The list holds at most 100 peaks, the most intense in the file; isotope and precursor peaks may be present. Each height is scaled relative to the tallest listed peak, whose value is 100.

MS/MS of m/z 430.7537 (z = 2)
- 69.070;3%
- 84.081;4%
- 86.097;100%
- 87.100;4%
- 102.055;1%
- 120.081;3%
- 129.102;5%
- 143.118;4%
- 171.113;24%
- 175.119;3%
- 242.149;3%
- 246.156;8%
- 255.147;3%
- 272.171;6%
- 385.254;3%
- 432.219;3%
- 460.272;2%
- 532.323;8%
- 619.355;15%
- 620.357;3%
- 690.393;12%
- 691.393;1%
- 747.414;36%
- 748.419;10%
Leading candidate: IGASFLPR
Confidence: 99%
PTMs: none
Elemental formula: C40H65N11O10
Calculated mass: 859.4916 Da
Error: +1.5 ppm
Intensity explained: 91%
Bonds covered: 7 of 7
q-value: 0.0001
Source protein: Beta-ketoacyl-acyl-carrier-protein synthase I (PP_4379, Q88ES4)
Order taken from the database: none
Annotated peaks: L/I immonium at 86.097 | L/I immonium iso1 at 87.100 | F immonium at 120.081 | a2 at 143.118 | b2 at 171.113 | y1 at 175.119 | b3 at 242.149 | y2-NH3 at 255.147 | y2 at 272.171 | y3 at 385.254 | y4 at 532.323 | y5 at 619.355 | y5 iso1 at 620.357 | y6 at 690.393 | y6 iso1 at 691.393 | y7 at 747.414 | y7 iso1 at 748.419

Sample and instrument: The sample material stems from Pseudomonas putida KT2440. Experimental condition: strain: PaW85 (KT2440 isogenic); material: whole cells; genotype: rluA deletion; medium: M9 glucose + casamino acids; time: mid-log phase. Proteins were proteolysed with trypsin. Run on LTQ Orbitrap XL.